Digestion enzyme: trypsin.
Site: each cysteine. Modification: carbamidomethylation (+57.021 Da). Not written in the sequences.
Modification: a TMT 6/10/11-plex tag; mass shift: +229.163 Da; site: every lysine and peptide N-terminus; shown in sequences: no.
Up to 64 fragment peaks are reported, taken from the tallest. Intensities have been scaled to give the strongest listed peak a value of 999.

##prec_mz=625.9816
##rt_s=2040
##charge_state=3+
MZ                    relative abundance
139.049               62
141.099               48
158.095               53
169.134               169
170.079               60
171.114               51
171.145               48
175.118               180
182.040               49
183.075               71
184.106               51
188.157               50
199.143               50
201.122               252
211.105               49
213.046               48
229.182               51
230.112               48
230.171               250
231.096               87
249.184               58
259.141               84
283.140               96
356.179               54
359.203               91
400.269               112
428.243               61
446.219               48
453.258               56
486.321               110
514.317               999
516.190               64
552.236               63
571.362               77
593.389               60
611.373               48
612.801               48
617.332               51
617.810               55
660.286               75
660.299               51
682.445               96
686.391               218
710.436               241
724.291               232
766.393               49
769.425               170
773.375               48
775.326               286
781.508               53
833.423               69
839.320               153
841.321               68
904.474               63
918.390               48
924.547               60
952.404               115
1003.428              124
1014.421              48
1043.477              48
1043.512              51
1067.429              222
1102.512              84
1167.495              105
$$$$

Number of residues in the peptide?
A total of 15 residues.

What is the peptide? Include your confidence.
VANPVVDLDGDEM(+15.99)TR
Certainty: 99%

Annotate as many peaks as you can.
y1-NH3 (158.10) | y1 (175.12) | tag ion (230.17) | y2-NH3 (259.14) | internal ANP (283.14) | y3-CH4SO (359.20) | b2 (400.27) | a3 (486.32) | b3 (514.32) | y4 (552.24) | b4 (611.37) | a5 (682.45) | b5 (710.44) | y6 (724.29) | y7-CH4SO (775.33) | y7 (839.32) | b7 (924.55) | y8 (952.40) | y9-CH4SO (1003.43) | y9 (1067.43)

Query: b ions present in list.
b2, b3, b4, b5 and b7.